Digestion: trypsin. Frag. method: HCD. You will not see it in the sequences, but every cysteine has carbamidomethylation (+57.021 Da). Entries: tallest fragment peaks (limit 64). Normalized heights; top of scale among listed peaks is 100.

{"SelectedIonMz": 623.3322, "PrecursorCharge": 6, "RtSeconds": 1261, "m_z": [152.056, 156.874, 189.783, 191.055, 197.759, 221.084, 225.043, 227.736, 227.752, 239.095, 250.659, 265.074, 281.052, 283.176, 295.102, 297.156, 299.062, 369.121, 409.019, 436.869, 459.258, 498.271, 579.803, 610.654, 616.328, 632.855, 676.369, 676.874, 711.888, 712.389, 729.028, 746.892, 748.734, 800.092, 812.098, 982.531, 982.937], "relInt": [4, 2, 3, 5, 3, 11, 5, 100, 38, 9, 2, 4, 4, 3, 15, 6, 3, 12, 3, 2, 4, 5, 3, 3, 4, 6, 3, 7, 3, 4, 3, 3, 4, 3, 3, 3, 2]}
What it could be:
1. VKPQAPGTGKPSQQSPAQTPAQQASPGKPVAQQPGSAK - 0.60
Annotated peaks: 459.258 (y(5)) | 616.328 (y(19)+++) | 632.855 (y(13)++) | 676.369 (y(14)++) | 711.888 (y(15)++) | 712.389 (y(15)++ iso1) | 748.734 (y(23)+++) | 982.531 (y(10))